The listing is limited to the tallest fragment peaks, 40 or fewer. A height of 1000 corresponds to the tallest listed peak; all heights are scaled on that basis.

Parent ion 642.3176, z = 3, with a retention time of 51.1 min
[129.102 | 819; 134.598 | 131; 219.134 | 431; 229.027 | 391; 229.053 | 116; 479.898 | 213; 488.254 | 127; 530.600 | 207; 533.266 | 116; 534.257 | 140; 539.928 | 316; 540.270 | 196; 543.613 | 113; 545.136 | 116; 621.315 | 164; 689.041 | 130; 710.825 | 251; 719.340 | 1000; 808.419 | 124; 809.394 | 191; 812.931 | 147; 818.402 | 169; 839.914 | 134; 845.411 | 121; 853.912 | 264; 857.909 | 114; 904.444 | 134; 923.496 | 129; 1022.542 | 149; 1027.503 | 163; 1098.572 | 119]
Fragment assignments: y2 +TV at 219.134, b4 at 533.266, b7 +N[+0.9840]GL at 818.402, b12 2+ at 719.340, b15 2+ +PTA at 853.912, b16 2+ +T at 904.444, b12-NH3 2+ at 710.825, b14-H2O 2+ at 809.394, b15-NH3 2+ at 845.411
Peptide: KEM[+15.9949]KN[+0.9840]GLSRDFNPTATV - 60%; else KEM[+15.9949]KNGLSRDFN[+0.9840]PTATV - 10%; else something unlisted - 30%
The fragments leave the site open.
Precursor neutral mass: 1923.931 Da

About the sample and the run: Organism of origin: Homo sapiens. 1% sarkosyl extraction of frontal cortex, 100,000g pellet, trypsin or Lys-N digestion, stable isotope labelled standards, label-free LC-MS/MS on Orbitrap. Enzymatic digestion was performed using Lys-N. The mass spectrometer used was Orbitrap Eclipse, with HCD as the fragmentation method.